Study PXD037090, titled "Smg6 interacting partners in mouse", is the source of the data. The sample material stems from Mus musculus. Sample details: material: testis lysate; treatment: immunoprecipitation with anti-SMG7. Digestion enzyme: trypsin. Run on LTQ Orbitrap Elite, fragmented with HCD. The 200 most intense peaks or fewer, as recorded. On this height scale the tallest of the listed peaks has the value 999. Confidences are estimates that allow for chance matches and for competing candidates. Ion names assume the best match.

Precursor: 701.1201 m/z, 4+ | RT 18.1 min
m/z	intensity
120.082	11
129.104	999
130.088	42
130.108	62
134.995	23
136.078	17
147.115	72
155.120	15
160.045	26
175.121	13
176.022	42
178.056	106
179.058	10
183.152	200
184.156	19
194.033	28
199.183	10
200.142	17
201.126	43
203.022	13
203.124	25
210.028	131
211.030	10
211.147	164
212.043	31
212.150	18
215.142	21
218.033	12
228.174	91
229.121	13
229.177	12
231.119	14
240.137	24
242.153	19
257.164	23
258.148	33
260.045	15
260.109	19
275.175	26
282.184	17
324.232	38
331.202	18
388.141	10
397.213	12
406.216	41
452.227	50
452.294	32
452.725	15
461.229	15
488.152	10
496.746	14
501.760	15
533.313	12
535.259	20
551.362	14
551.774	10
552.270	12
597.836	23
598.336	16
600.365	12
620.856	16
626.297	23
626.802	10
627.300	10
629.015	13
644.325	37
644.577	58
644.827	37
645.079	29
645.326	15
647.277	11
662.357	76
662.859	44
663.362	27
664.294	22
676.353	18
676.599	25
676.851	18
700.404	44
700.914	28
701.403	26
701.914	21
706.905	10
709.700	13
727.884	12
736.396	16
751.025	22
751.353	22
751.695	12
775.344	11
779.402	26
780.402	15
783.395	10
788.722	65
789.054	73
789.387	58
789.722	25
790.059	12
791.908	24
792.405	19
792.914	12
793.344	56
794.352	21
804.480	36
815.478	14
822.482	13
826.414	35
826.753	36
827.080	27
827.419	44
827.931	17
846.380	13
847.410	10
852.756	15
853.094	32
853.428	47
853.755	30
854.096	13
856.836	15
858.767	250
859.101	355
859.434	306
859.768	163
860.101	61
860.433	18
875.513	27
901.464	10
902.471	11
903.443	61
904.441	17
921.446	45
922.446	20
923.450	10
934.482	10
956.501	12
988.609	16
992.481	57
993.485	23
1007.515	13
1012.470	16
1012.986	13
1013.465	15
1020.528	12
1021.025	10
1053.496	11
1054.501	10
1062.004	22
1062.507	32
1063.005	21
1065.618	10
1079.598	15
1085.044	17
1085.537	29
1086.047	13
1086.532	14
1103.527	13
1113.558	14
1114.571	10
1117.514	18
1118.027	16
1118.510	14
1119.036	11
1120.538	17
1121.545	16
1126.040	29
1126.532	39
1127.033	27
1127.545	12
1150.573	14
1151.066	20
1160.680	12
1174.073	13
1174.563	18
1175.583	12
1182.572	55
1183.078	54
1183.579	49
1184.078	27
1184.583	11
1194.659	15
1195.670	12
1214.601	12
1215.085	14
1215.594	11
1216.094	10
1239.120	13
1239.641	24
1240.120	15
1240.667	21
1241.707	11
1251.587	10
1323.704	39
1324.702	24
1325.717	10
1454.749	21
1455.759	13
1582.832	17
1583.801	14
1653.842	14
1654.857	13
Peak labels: 147.115 [y1+ +K]; 275.175 [y2+ +Q]; 406.216 [y3+ +M]; 535.259 [y4+ +E]; 793.344 [y6+ +EE]; 921.446 [y7+ +K]; 461.229 [y7++]; 992.481 [y8+ +A]; 496.746 [y8++]; 1120.538 [y9+ +Q]; 1251.587 [y10+ +M]; 626.297 [y10++]; 1012.470 [y16++]; 1062.004 [y17++ +V]; 1126.040 [y18++ +Q]; 751.025 [y18+++]; 1182.572 [y19++ +L]; 788.722 [y19+++]; 1239.120 [y20++ +L]; 826.414 [y20+++]; 858.767 [y21+++ +P]; 644.325 [y21++++]; 901.464 [y22+++ +K]; 676.353 [y22++++]; 228.174 [b2+ +VK]; 129.104 [y1-H2O+]; 130.088 [y1-NH3+]; 257.164 [y2-H2O+]; 258.148 [y2-NH3+]; 647.277 [y5-NH3+]; 775.344 [y6-H2O+]; 903.443 [y7-H2O+]; 1103.527 [y9-NH3+]; 551.774 [y9-H2O++]; 1053.496 [y17-NH3++]; 1117.514 [y18-NH3++]; 1174.073 [y19-NH3++]; 211.147 [b2-NH3+]; 324.232 [internal PLL]; 388.141 [internal EEE]; 452.294 [internal PLLQ]; 551.362 [internal PLLQV]; 130.108 [y1-H2O+ 13C]; 212.150 [b2-NH3+ 13C]; 229.177 [b2+ 13C]; 626.802 [y10++ 13C]; 627.300 [y10++ 13C2]; 644.577 [y21++++ 13C]; 644.827 [y21++++ 13C2]; 645.079 [y21++++ 13C3]; 676.599 [y22++++ 13C]; 676.851 [y22++++ 13C2]; 751.353 [y18+++ 13C]; 789.054 [y19+++ 13C]; 789.387 [y19+++ 13C2]; 789.722 [y19+++ 13C3]; 794.352 [y6+ 13C]; 826.753 [y20+++ 13C]; 827.080 [y20+++ 13C2]; 827.419 [y20+++ 13C3]; 859.101 [y21+++ 13C]; 859.434 [y21+++ 13C2]; 859.768 [y21+++ 13C3]; 904.441 [y7-H2O+ 13C]; 922.446 [y7+ 13C]; 923.450 [y7+ 13C2]; 993.485 [y8+ 13C]; 1062.507 [y17++ 13C]; 1063.005 [y17++ 13C2]; 1121.545 [y9+ 13C]; 1126.532 [y18++ 13C]; 1127.033 [y18++ 13C2]; 1183.078 [y19++ 13C]; 1183.579 [y19++ 13C2]; 1184.078 [y19++ 13C3]
Top candidate: VKPLLQVTRQEEEMQAKEEEMQK (good, 90%)
PTMs: none | Error: +14.8 ppm | Taxon: Mus musculus | Order not shown by the fragments: T8-E13